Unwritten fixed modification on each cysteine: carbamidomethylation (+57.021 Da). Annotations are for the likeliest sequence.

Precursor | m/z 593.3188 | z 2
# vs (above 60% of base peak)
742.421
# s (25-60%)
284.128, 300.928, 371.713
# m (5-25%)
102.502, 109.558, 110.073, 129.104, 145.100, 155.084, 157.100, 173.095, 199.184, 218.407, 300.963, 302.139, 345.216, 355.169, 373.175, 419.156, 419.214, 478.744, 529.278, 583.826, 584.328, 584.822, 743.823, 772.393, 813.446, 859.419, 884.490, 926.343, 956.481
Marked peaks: 345.216 -> y3, 742.421 -> y7, 371.713 -> y7^2+, 813.446 -> y8, 884.490 -> y9, 173.095 -> b2, 302.139 -> b3, 373.175 -> b4, 129.104 -> y1-H2O, 155.084 -> b2-H2O, 284.128 -> b3-H2O, 355.169 -> b4-H2O, 145.100 -> a2
Suggested sequence: ATEAAPQATTPK
Chance of being right: 90%
Not ruled out: none in contention
Molecular formula: C50H84N14O19
Calculated monoisotopic mass: 1184.6037 Da
Error: +16.3 ppm
Share of listed intensity explained: 54%
Bonds covered: 5 of 11
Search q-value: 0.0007
Measured neutral mass: 1184.623 Da
Residues whose order the peaks leave open: A1-T2, P6-T9, T10-K12

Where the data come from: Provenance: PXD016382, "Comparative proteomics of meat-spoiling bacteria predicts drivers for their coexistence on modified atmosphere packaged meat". Sample details: material: bacterial cells; medium: meat simulation medium; time: exponential growth phase. The sample was digested using trypsin. Data were collected with HCD fragmentation on Q Exactive HF-X.